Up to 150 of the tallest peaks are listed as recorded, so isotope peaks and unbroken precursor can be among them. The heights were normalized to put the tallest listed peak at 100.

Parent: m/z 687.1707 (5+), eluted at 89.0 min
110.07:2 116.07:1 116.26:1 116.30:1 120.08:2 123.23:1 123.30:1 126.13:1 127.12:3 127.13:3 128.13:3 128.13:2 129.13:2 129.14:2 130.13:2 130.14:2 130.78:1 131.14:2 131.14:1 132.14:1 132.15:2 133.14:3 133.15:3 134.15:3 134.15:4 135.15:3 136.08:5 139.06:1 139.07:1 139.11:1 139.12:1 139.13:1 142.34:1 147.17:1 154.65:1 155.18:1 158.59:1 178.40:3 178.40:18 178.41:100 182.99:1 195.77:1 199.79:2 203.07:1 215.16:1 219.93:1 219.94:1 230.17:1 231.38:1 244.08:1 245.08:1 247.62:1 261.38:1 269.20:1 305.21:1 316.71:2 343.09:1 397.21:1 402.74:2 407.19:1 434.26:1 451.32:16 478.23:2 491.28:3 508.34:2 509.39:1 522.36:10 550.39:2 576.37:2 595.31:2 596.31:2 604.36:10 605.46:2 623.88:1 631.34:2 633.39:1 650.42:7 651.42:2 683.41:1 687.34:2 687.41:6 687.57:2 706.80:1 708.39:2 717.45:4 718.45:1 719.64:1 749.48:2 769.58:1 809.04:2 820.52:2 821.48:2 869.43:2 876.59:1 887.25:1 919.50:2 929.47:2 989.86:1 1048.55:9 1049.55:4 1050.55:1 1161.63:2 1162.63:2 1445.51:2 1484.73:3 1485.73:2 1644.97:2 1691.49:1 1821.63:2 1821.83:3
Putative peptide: [TMTpro]-EGILSDEIYC[Carbamidomethyl]PPETAVLLGSYAVQAK[TMTpro], 99%
PTMs: a TMTpro tag on the N-terminus, carbamidomethylation on C10 and a TMTpro tag on K26
Calculated monoisotopic mass: 3430.8191 Da
Precursor mass error: -0.6 ppm
Explained intensity: 39%
Bonds covered: 13 of 25
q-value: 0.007
Protein match: Ezrin (EZR, P15311)
Organism: Homo sapiens
Labelled peaks: 451.32 [y1], 522.36 [y2], 650.42 [y3], 749.48 [y4], 820.52 [y5], 434.26 [b1], 491.28 [b2], 604.36 [b3], 717.45 [b4], 919.50 [b6], 1048.55 [b7], 1161.63 [b8], 1484.73 [b10], 633.39 [y3-17], 576.37 [a3], 595.31 [int. PPETAV], 136.08 [imm(Y)], 305.21 [tag ion], 126.13 [tag reporter], 127.12 [tag reporter], 127.13 [tag reporter], 128.13 [tag reporter], 128.13 [tag reporter], 129.13 [tag reporter], 129.14 [tag reporter], 130.13 [tag reporter], 130.14 [tag reporter], 131.14 [tag reporter], 131.14 [tag reporter], 132.14 [tag reporter], 132.15 [tag reporter], 133.14 [tag reporter], 133.15 [tag reporter], 134.15 [tag reporter], 134.15 [tag reporter], 135.15 [tag reporter], 651.42 [y3 13C], 718.45 [b4 13C], 1049.55 [b7 13C], 1050.55 [b7 13C2], 1162.63 [b8 13C], 1485.73 [b10 13C]

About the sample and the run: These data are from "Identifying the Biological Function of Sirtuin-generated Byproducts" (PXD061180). Sample origin: Homo sapiens. The digestion used trypsin. The measurements used Orbitrap Fusion Lumos as the mass spectrometer and HCD for fragmentation.